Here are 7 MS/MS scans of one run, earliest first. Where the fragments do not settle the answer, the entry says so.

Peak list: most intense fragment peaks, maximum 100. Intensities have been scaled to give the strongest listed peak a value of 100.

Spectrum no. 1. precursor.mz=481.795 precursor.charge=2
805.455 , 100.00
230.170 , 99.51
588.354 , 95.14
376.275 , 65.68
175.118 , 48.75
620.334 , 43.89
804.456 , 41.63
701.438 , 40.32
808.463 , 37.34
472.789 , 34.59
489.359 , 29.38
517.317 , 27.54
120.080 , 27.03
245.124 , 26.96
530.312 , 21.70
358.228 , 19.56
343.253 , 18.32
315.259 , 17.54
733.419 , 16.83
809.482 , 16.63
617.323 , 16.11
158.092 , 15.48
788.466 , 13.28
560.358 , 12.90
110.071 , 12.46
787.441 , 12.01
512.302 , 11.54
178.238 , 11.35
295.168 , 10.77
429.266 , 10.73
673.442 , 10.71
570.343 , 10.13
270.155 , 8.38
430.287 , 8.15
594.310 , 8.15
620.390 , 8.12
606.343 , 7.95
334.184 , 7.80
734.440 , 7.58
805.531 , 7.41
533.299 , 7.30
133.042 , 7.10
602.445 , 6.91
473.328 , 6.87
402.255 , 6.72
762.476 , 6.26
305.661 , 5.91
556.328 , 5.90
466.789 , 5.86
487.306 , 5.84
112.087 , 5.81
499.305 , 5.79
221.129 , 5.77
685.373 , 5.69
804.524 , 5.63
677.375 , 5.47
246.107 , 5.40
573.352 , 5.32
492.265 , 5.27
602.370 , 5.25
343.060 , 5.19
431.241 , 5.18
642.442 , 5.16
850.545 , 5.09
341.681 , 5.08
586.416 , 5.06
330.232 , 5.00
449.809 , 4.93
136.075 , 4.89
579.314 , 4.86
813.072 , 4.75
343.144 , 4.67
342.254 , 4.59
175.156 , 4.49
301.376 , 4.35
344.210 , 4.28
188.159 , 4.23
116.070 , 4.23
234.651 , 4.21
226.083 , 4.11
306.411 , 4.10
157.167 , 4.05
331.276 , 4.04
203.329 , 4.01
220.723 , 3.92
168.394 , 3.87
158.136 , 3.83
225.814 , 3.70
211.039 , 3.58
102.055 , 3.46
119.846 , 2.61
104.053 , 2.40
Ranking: {"[+229.1629]-ISSALSR": 0.70, "none of these": 0.30}
Identified fragments:
- y1, 175.12
- y5, 533.30
- y6, 620.33
- b1, 343.25
- b2, 430.29
- b3, 517.32
- b4, 588.35
- b5, 701.44
- b6, 788.47
- y1-NH3, 158.09
- y2-NH3, 245.12
- b3-H2O, 499.31
- b4-H2O, 570.34
- a1, 315.26
- a4, 560.36
- a5, 673.44
- precursor-H2O²⁺, 472.79
- SSA internal, 246.11
- Imm-R-NH3, 112.09
- cleaved tag, 230.17

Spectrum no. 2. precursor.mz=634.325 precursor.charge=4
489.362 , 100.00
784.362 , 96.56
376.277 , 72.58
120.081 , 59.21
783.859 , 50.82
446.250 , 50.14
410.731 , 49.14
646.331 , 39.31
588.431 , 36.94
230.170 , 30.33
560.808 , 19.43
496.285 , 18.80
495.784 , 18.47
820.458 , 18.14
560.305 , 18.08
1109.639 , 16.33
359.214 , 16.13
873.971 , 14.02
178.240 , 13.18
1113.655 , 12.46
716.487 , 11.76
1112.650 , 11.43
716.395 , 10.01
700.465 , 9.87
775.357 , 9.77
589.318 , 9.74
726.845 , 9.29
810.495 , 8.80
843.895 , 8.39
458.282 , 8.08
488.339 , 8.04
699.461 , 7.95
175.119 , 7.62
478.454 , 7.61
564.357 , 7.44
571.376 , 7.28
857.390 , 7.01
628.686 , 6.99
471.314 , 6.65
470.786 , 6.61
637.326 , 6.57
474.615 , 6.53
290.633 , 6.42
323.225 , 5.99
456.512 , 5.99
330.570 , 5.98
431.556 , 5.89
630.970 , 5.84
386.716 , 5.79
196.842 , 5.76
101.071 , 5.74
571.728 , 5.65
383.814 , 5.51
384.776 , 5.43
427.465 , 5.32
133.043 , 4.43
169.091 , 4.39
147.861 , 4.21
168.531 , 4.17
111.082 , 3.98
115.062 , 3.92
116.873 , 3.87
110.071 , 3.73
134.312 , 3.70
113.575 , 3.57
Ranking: not identified

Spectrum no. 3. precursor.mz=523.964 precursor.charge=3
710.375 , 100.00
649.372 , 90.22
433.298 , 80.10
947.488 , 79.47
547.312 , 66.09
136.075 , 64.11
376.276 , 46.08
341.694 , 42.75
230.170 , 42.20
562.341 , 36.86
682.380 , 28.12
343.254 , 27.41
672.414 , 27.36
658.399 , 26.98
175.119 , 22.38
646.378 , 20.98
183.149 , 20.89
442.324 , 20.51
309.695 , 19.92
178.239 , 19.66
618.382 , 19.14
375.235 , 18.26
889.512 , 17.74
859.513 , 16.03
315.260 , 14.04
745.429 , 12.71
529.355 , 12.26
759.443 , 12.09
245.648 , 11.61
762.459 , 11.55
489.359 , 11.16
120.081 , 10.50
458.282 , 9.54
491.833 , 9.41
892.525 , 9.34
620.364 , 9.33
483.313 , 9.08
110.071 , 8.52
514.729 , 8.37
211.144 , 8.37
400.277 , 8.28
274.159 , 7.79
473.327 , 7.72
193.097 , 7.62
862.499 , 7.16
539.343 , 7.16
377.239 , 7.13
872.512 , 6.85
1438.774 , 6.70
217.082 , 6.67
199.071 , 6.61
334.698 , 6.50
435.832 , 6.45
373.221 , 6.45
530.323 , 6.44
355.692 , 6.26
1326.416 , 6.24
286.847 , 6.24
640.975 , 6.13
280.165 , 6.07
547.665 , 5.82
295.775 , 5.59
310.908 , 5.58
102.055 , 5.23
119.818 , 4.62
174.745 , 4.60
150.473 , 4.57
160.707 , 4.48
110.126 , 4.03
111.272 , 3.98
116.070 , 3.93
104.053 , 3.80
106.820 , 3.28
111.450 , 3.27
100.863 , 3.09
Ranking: no confident match

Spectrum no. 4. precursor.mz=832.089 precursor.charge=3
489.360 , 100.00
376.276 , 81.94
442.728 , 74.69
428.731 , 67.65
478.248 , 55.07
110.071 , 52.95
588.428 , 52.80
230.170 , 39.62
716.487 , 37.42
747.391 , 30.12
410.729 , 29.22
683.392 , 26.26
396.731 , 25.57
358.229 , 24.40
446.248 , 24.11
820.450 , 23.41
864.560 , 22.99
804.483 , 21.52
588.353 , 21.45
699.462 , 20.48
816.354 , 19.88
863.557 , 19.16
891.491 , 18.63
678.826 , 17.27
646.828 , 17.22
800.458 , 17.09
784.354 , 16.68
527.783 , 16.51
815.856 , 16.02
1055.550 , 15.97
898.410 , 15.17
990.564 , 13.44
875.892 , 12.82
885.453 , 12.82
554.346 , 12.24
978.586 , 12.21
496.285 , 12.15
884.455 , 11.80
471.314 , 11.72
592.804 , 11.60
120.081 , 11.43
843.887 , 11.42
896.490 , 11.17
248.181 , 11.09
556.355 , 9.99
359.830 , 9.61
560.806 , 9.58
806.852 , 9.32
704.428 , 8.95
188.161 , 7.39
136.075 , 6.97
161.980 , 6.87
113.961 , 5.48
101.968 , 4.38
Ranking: no peptide assigned
Several fragments fit a peptide of similar m/z: [+229.1629]-QLM[+15.9949]EHAVEGDC[+57.0215]DFQVLK[+229.1629] (3+, m/z 831.75): y1 376.28, b2 471.31, y2 489.36, y3 588.43, y4 716.49, b4 747.39, y5 863.56, b5 884.46, y6 978.59

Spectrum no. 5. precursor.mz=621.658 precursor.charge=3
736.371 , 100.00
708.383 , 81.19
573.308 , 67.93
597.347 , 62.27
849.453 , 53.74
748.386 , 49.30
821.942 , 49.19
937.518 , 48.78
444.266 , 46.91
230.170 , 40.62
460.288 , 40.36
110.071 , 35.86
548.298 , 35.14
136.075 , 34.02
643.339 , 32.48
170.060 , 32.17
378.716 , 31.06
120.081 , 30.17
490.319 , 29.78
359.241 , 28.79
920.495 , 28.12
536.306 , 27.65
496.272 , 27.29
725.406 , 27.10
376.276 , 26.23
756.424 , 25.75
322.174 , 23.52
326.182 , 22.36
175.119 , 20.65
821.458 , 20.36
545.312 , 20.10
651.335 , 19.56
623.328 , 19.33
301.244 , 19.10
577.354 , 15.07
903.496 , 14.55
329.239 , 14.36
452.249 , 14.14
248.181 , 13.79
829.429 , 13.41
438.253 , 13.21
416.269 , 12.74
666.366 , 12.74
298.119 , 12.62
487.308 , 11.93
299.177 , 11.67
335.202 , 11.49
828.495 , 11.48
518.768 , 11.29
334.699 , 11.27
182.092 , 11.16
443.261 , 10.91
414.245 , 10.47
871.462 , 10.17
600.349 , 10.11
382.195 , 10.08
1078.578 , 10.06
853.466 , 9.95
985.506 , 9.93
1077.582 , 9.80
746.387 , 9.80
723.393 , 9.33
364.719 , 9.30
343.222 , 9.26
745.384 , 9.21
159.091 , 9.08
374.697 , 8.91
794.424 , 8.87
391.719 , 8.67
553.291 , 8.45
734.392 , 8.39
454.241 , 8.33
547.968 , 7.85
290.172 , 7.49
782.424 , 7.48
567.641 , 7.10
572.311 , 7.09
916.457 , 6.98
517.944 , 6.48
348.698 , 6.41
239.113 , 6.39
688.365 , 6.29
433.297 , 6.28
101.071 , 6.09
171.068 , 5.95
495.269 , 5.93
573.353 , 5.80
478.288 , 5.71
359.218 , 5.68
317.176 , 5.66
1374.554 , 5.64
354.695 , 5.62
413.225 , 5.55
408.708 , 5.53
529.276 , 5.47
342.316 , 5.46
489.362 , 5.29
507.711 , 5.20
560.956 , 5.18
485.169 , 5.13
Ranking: no reliable match
Several fragments fit a peptide of similar m/z: [+229.1629]-EHFLFLTPDC[+57.0215]K[+229.1629] (3+, m/z 622.34): y1 376.28, b2 496.27, y2 536.31, b3 643.34, y3 651.34, y4 748.39, b4 756.42, b5 903.50

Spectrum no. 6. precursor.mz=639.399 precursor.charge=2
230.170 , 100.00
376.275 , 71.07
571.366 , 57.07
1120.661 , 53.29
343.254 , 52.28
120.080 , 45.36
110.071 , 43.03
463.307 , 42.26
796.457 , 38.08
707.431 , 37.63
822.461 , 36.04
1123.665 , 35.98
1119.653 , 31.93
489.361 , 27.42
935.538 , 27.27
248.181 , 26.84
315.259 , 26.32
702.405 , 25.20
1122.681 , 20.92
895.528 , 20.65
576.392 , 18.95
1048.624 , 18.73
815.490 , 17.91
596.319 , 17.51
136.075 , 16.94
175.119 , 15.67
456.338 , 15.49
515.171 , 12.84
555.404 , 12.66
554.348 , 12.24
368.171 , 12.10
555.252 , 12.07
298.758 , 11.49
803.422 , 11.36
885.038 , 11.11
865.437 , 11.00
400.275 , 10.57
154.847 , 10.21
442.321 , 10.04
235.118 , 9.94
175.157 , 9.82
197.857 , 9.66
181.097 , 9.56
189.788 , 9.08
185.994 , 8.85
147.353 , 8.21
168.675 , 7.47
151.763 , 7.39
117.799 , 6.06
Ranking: {"[+229.1629]-LLDMLSK[+229.1629]": 0.90}
Protein: Ankyrin repeat and FYVE domain containing 1 (ANKFY1, A0ABI7XGR6)
Residues: 1107-1113
Identified fragments:
- y1, 376.28
- y2, 463.31
- y3, 576.39
- y4, 707.43
- y5, 822.46
- y6, 935.54
- b1, 343.25
- b2, 456.34
- b3, 571.37
- b4, 702.41
- b5, 815.49
- a1, 315.26
- cleaved tag, 230.17

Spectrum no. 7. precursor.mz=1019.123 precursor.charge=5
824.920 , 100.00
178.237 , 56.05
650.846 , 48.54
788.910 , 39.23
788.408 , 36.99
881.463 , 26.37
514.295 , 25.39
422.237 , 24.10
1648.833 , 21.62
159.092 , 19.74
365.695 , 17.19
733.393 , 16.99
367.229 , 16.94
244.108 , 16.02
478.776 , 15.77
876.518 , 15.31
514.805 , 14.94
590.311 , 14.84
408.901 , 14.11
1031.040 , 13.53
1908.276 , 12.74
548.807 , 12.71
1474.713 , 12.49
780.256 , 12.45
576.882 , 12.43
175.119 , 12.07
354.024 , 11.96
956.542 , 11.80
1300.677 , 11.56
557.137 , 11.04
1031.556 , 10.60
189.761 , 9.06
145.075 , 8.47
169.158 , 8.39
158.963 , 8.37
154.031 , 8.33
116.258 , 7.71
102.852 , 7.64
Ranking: no peptide assigned

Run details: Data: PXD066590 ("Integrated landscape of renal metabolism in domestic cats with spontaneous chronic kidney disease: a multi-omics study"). The analysed material came from Felis catus. The study profiles metabolic reprogramming in the kidneys of domestic cats with spontaneous chronic kidney disease, comparing healthy controls, early-stage (IRIS 1/2) and late-stage (IRIS 3/4) CKD. Renal cortex and medulla proteomes were measured with TMT 6-plex multiplexing, with pooled reference channels in every set, alongside serum metabolomics and tissue RNA-seq. The sample: material: kidney medulla. Digestion enzyme: trypsin. Instrument | Orbitrap Fusion Lumos.